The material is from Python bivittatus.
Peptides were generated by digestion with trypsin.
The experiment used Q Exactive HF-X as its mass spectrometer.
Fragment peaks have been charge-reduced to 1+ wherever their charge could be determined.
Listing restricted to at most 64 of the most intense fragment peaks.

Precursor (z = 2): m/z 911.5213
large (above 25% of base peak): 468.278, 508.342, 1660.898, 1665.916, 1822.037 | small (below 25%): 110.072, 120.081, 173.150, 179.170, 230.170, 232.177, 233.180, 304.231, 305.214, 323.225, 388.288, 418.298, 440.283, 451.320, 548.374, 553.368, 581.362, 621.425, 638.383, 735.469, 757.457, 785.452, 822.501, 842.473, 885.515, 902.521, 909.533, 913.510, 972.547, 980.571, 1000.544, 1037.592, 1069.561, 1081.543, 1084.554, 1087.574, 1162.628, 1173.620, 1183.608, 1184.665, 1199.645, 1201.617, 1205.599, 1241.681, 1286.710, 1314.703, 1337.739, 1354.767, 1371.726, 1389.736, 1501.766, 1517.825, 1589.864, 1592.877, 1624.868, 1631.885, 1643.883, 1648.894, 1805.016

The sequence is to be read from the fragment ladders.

The neutral mass is 1821.028 Da for the 2+ precursor at m/z 911.5213.

Start at 19.018 (water plus a proton) and follow the y series from the C-terminus:
y1 451.320: +432.302 = K(+304.21)
y2 508.342: +57.022 = G
y3 621.425: +113.083 = L/I
y4 735.469: +114.044 = N
y5 822.501: +87.032 = S
y6 909.533: +87.032 = S
y7 980.571: +71.038 = A
y8 1037.592: +57.021 = G
y9 1184.665: +147.073 = F
y10 1241.681: +57.016 = G
y11 1354.767: +113.086 = L/I
From the final y ion to the full peptide (MH+): 467.27 = Y with the terminal +304.21

b series, N-terminal end first, starting from the mass of a proton (1.007):
b1 468.278: +467.271 = Y with the terminal +304.21
b2 581.362: +113.084 = L/I
b3 638.383: +57.021 = G
b4 785.452: +147.069 = F
b5 842.473: +57.021 = G
b6 913.510: +71.037 = A
b7 1000.544: +87.034 = S
b8 1087.574: +87.030 = S
b9 1201.617: +114.043 = N
b10 1314.703: +113.086 = L/I
b11 1371.726: +57.023 = G
From the final b ion to the whole peptide (MH+ minus water): 432.30 = K(+304.21)

With a calculated mass of 1821.028 Da, (+304.21)-YLGFGASSNLGK(+304.21) is the matched peptide. Note that the steps do not separate L from I.

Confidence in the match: 0.99
Fragment assignments: {"120.081": "immonium F", "305.214": "tag ion", "440.283": "a1", "451.320": "y1", "468.278": "b1", "508.342": "y2", "553.368": "a2", "581.362": "b2", "621.425": "y3", "638.383": "b3", "735.469": "y4", "757.457": "a4", "785.452": "b4", "822.501": "y5", "842.473": "b5", "885.515": "a6", "902.521": "precursor-H2O++", "909.533": "y6", "913.510": "b6", "972.547": "a7", "980.571": "y7", "1000.544": "b7", "1037.592": "y8", "1069.561": "b8-H2O", "1087.574": "b8", "1173.620": "a9", "1183.608": "b9-H2O", "1184.665": "y9", "1201.617": "b9", "1241.681": "y10", "1286.710": "a10", "1314.703": "b10", "1337.739": "y11-NH3", "1354.767": "y11", "1371.726": "b11", "1822.037": "precursor"}